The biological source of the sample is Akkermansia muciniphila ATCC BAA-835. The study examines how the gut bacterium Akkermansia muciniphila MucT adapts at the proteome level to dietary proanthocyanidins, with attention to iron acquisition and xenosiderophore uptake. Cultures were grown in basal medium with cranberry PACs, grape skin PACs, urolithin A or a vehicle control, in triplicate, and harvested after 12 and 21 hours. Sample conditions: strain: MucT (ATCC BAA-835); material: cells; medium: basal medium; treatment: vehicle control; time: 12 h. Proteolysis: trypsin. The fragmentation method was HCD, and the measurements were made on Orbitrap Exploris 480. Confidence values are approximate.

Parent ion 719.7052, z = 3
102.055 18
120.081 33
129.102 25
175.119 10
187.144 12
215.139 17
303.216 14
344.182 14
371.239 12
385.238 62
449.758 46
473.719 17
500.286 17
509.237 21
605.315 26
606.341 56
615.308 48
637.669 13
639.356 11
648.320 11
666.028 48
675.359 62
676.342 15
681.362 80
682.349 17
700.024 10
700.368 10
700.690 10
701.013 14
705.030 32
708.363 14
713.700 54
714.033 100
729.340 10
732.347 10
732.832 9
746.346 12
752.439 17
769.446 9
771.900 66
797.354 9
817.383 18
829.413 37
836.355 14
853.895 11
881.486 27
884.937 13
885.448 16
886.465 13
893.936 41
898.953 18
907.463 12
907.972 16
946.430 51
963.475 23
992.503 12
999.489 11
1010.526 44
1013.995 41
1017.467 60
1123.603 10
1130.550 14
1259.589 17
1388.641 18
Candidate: ITREDMAEAIEELRRPLD
How sure: confident, 99%
Modifications: none | Calculated monoisotopic mass: 2156.0896 Da | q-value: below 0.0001
Peak assignments: immonium E = 102.055, a2 = 187.144, b2 = 215.139, y3 = 344.182, b3 = 371.239, y6^2 = 385.238, y7^2 = 449.758, b8^2 = 473.719, b4 = 500.286, b9^2 = 509.237, y10^2 = 606.341, b5 = 615.308, y5-NH3 = 639.356, p-H2O^3 = 713.700, p-NH3^3 = 714.033, b6 = 746.346, y6-NH3 = 752.439, y13^2 = 771.900, b7 = 817.383, b14^2 = 829.413, y7-NH3 = 881.486, y15-H2O^2 = 884.937, y15^2 = 893.936, b15-NH3^2 = 898.953, b15^2 = 907.463, b15^2 iso1 = 907.972, b8 = 946.430, y16-NH3^2 = 963.475, y8-NH3 = 1010.526, y17-NH3^2 = 1013.995, b9 = 1017.467, y9-NH3 = 1123.603, b10 = 1130.550, b11 = 1259.589, b12 = 1388.641